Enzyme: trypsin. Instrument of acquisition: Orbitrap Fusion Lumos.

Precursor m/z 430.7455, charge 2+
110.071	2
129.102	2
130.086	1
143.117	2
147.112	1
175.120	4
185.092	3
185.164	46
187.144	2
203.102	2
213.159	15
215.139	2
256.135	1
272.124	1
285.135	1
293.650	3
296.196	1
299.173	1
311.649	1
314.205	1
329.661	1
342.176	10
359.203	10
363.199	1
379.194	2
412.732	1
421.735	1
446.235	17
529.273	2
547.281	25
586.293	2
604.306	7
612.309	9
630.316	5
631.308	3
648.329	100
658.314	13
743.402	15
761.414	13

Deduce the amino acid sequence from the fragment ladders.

The precursor is at m/z 430.7455, its charge is 2+, and its neutral mass is 859.476 Da.

y series, C-terminal residue first, counted from water plus a proton (19.018):
y1 175.120: +156.102 = R
y3 359.203: +184.083 = a gap, perhaps P + S
y4 446.235: +87.032 = S
y5 547.281: +101.046 = T
y6 648.329: +101.048 = T
y7 761.414: +113.085 = L/I
Going from the last y ion to the whole peptide (MH+): 99.07 = V

We read the b series from the N-terminus, starting from a proton (1.007):
b2 213.159: +212.152 = a gap, perhaps L/I + V
b3 314.205: +101.046 = T

Sequence with mass gaps: VLTTS<184.083>R. Read L as L or I.

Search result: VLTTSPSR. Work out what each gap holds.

184.083 = PS (calculated 184.085)
The peptide's calculated mass is 859.476 Da.

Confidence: almost certain, 99%
Annotation: [(175.12, "y1+"), (359.20, "y3+"), (446.24, "y4+"), (547.28, "y5+"), (648.33, "y6+"), (761.41, "y7+"), (213.16, "b2+"), (314.21, "b3+"), (342.18, "y3-NH3+"), (529.27, "y5-H2O+"), (630.32, "y6-H2O+"), (631.31, "y6-NH3+"), (743.40, "y7-H2O+"), (296.20, "b3-H2O+"), (185.16, "a2+"), (421.74, "precursor-H2O++"), (185.09, "SP internal"), (187.14, "LT-CO internal"), (203.10, "TT internal"), (215.14, "LT internal"), (272.12, "SPS internal")]